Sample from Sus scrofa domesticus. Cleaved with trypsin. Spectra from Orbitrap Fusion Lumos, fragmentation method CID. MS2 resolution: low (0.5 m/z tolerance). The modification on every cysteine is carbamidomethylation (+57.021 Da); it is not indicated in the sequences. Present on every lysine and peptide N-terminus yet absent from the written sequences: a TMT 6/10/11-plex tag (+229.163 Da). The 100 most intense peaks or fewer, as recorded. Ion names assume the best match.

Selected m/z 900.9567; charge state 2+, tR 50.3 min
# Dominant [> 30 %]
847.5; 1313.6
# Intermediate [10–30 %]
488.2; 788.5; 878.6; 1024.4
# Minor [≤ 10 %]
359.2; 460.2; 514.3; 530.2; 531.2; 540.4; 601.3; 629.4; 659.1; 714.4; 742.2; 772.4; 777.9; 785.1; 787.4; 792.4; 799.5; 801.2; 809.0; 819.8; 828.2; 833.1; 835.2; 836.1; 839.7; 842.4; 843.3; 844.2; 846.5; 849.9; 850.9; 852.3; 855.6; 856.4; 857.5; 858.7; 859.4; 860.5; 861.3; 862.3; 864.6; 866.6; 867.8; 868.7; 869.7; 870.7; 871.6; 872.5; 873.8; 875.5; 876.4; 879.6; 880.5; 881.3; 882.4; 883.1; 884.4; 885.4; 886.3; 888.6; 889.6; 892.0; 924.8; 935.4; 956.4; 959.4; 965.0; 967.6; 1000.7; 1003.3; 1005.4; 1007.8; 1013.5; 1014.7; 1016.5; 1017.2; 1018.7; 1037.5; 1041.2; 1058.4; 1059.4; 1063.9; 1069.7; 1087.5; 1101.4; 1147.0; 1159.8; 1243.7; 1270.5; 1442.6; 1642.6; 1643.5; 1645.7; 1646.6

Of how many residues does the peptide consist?
Peptide length = 16 residues.

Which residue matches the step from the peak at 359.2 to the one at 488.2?
A difference of 129.0 is observed; it matches glutamate (E), residue mass 129.0.

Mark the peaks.
359.2: b1 | 460.2: a2 | 488.2: b2 | 714.4: b4 | 842.4: b6 | 843.3: b6 isotope | 885.4: a7 | 959.4: y10 | 1013.5: a9 | 1016.5: y11 | 1087.5: y12 | 1270.5: b12 | 1313.6: y14 | 1442.6: y15

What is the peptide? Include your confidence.
#1 EEPEAGAGATGAWLGR: 0.99

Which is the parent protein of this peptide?
Vesicle transport protein (A0A8D0RWQ7), residues 33 to 48 (other genes whose proteins hold it: 2).

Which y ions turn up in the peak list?
y10, y11, y12, y14 and y15.

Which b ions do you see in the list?
b1, b2, b4, b6 and b12.

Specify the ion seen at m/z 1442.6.
The annotation at m/z 1442.6 is y15, which stands for the last 15 residues (EPEAGAGATGAWLGR), charge 1+.